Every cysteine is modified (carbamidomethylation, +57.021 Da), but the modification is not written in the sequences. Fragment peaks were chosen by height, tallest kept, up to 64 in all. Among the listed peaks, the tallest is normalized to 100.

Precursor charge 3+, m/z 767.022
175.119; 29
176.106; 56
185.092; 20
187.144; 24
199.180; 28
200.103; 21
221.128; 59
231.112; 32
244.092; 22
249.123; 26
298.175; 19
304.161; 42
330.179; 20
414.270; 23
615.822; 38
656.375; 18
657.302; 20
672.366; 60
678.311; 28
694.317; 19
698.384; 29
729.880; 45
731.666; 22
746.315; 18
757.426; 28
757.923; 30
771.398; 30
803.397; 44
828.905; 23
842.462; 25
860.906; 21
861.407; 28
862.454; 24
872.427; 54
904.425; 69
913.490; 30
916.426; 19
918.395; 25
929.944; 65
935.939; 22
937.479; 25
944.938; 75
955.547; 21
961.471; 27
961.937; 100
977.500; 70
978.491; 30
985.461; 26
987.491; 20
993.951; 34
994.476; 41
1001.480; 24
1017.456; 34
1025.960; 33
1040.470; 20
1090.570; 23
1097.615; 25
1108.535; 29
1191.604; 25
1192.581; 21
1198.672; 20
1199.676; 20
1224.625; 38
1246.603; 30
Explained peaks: 175.119 y1; 304.161 y2; 615.822 y10++; 672.366 y11++; 729.880 y12++; 803.397 y13++; 860.906 y14++; 904.425 y15++; 961.937 y16++; 1025.960 y17++; 249.123 b2; 771.398 y13-CH4SO++; 828.905 y14-CH4SO++; 872.427 y15-CH4SO++; 929.944 y16-CH4SO++; 1017.456 y17-NH3++; 231.112 b2-H2O; 221.128 a2; 861.407 y14++ isotope
Proposed peptide: FTQDSDM(+15.99)DLSAEIQRLEER
Estimated confidence: 0.99
Modified residues: oxidation on M7 | Chemical formula: C94H151N27O38S | Theoretical neutral mass: 2298.0434 Da | Matched intensity: 40% | Backbone bonds with an ion: 10 of 18 | From protein: Acetyl-coenzyme A carboxylase carboxyl transferase subunit alpha (accA, A0ABM5LZV7) | Order not shown by the fragments: F1-T2, S10-E17

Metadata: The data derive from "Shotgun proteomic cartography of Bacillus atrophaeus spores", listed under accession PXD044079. The sample originates from Bacillus atrophaeus ATCC 9372. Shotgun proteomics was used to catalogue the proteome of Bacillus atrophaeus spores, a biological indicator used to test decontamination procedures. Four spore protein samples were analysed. The sample: strain: ATCC 9372; material: spores; extract: SDS-PAGE single band, trypsin digest. Proteins were cut into peptides with trypsin. The experiment used Q Exactive HF as its mass spectrometer.